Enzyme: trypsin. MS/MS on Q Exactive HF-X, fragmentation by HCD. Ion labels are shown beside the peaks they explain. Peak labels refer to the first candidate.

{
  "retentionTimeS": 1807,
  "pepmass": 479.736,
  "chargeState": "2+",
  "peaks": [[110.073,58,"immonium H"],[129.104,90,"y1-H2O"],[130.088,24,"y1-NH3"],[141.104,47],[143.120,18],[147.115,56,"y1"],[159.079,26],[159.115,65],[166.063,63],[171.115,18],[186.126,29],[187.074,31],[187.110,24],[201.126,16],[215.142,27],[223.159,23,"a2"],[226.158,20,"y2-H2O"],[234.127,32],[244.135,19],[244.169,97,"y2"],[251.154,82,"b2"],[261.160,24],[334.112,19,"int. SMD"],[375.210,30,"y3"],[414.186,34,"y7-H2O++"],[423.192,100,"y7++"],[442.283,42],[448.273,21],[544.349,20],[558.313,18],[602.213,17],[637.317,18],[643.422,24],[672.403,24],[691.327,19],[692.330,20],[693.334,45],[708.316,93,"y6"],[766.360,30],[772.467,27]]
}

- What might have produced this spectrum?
  IHSMDMPK (99%)

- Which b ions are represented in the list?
  b2.

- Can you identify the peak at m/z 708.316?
  What appears at m/z 708.316 is y6, namely the last 6 residues (SMDMPK), charge 1+.

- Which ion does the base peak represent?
  m/z: 423.192 | Ion: y7++ | Description: the last 7 residues (HSMDMPK), charge 2+